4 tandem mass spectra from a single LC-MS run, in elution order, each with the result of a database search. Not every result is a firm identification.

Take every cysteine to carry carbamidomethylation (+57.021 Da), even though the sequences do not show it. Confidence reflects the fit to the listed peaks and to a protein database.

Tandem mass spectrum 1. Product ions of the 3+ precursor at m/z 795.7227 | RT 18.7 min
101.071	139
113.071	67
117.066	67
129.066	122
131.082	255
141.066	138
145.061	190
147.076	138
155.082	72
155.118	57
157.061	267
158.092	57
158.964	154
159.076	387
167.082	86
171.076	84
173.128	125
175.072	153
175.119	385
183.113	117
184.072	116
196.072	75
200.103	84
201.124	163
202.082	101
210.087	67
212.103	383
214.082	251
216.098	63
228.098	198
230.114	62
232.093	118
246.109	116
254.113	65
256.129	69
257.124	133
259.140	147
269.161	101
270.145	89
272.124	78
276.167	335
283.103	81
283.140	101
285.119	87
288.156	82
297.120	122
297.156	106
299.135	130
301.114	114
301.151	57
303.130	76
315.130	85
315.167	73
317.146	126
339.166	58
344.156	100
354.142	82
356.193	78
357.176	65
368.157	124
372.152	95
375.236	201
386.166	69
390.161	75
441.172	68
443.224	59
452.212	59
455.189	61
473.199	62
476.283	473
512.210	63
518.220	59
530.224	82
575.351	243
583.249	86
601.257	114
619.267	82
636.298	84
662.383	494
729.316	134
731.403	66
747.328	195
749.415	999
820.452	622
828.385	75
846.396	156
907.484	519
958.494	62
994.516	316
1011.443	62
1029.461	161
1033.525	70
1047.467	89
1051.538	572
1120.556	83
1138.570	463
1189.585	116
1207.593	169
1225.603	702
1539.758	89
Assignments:
Q immonium	101.071
SG-CO internal	117.066
GA internal	129.066
a2+	131.082
b2-H2O+	141.066
SG internal	145.061
SS-CO internal	147.076
SS-H2O internal	157.061
y1-NH3+	158.092
b2+	159.076
SI-CO internal	173.128
SS internal	175.072
y1+	175.119
SI-H2O internal	183.113
GGS-H2O internal	184.072
AQ internal	200.103
SI internal	201.124
GGS internal	202.082
b3-H2O+	212.103
SSG-H2O internal	214.082
SGA internal	216.098
SAS-H2O internal	228.098
b3+	230.114
SSG internal	232.093
SAS internal	246.109
GAQ internal	257.124
y2-NH3+	259.140
SIS-H2O internal	270.145
y2+	276.167
SIS internal	288.156
b4-H2O+	299.135
VGGS internal	301.151
SSGA internal	303.130
GGSI internal	315.167
b4+	317.146
SGAQ internal	344.156
GAQV internal	356.193
y3+	375.236
b5-H2O+	386.166
b6-H2O+	473.199
y4+	476.283
b7-H2O+	530.224
y5+	575.351
b8-H2O+	601.257
b8+	619.267
y6+	662.383
b9-H2O+	729.316
y7-H2O+	731.403
b9+	747.328
y7+	749.415
y8+	820.452
b10-H2O+	828.385
b10+	846.396
y9+	907.484
y10+	994.516
b13-H2O+	1029.461
y11-H2O+	1033.525
b13+	1047.467
y11+	1051.538
y12-H2O+	1120.556
y12+	1138.570
y13-H2O+	1207.593
y13+	1225.603
y17+	1539.758
Candidate: ASASSSGAQVGGSISSGSSASSVTVTR
How sure: 99%
Elemental formula: C93H161N31O42
Bond coverage: 20 of 26
Precursor neutral mass: 2384.146 Da

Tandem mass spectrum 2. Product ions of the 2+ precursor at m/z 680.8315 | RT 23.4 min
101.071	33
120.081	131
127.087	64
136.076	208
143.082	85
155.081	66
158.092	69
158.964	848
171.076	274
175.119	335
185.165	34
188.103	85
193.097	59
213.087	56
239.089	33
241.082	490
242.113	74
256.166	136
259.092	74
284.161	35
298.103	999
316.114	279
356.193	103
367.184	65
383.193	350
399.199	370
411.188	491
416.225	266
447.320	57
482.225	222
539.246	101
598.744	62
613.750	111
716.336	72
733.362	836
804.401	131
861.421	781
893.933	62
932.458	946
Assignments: no ion series assigned
Candidate: no reliable match
Precursor neutral mass: 1359.648 Da

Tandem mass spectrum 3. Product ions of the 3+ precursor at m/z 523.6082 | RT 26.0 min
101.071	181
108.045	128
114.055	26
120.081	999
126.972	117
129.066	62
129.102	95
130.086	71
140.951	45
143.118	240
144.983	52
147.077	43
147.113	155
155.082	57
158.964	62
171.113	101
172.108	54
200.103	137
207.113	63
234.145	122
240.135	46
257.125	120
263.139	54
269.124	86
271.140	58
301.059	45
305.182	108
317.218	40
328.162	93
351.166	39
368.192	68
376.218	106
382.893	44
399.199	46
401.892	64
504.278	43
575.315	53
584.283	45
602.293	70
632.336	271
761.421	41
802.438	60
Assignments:
a1+	101.071
F immonium	120.081
GA internal	129.066
y1-H2O+	129.102
y1-NH3+	130.086
GL-CO internal	143.118
y1+	147.113
GL internal	171.113
a2+	172.108
b2+	200.103
y2+	234.145
GAQ internal	257.125
b3-H2O+	269.124
AQA internal	271.140
y3+	305.182
GAQA internal	328.162
b4-H2O+	368.192
y4+	376.218
y5+	504.278
y6+	575.315
b6-H2O+	602.293
y7+	632.336
y9+	802.438
Candidate: QASVFSFGLGAQAASK
How sure: 99%
Elemental formula: C70H109N19O22
Bond coverage: 9 of 15
Precursor neutral mass: 1567.803 Da

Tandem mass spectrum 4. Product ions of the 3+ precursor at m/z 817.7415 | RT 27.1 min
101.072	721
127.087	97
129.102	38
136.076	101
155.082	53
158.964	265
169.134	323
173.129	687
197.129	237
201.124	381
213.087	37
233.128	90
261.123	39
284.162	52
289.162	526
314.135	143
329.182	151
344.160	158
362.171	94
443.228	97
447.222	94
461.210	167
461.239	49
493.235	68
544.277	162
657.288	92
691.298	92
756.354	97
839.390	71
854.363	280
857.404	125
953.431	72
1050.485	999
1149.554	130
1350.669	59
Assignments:
Q immonium	101.072
Y immonium	136.076
VP-CO internal	169.134
a2+	173.129
VP internal	197.129
b2+	201.124
PD internal	213.087
PY-CO internal	233.128
PY internal	261.123
y3+	289.162
PDT internal	314.135
b3+	329.182
TPY-H2O internal	344.160
TPY internal	362.171
y5+	461.210
PYTV internal	461.239
y7+	691.298
y8+	854.363
y9+	953.431
y10+	1050.485
y11+	1149.554
Candidate: SLQPDTPYTVTVVPVYTEGDGGR
How sure: 90%
Elemental formula: C108H167N27O38
Bond coverage: 9 of 22
Precursor neutral mass: 2450.203 Da

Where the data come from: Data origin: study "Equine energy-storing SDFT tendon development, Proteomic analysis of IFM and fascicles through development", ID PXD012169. Species of origin: Equus caballus. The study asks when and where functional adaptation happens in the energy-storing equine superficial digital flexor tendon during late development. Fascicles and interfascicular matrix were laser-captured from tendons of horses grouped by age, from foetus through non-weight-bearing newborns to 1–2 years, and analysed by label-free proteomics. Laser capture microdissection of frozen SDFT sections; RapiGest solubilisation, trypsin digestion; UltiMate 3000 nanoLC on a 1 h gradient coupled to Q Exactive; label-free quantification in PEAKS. Recorded for this sample: material: superficial digital flexor tendon interfascicular matrix. The protease used was trypsin. The instrument in this experiment was Q Exactive.